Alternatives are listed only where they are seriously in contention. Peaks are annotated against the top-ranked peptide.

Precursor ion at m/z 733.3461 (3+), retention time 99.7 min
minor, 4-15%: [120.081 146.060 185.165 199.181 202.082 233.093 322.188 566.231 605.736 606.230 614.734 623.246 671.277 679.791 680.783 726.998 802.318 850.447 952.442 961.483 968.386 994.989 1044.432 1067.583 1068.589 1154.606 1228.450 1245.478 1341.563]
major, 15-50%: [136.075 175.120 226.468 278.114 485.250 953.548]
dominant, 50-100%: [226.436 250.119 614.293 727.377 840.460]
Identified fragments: 120.081 = F immonium, 136.075 = Y immonium, 175.120 = y1, 202.082 = internal NS, 250.119 = a2, 278.114 = b2, 322.188 = y2, 485.250 = y3, 566.231 = b10++, 614.293 = y4, 614.734 = b11-NH3++, 623.246 = b11++, 671.277 = b12-NH3++, 679.791 = b12++, 727.377 = y5, 802.318 = b7, 840.460 = y6, 952.442 = y16-NH3++, 953.548 = y7, 1044.432 = b9, 1067.583 = y8, 1068.589 = y8 isotope, 1154.606 = y9, 1228.450 = b11-NH3, 1245.478 = b11, 1341.563 = b12-NH3
Shortlist:
1. NYNSAHDQNSNLLIEYFR (confidence 0.99)
Modified residues: none
Molecular formula: C96H140N28O32
Theoretical neutral mass: 2197.0188 Da
Intensity explained: 75%
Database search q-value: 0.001
Protein's organism: Homo sapiens
Cleavage: one end was not made by the enzyme

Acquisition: The sample under study is from Homo sapiens. The sample: material: decellularized placental extracellular matrix. Digested with trypsin. MS used: Orbitrap Exploris 480.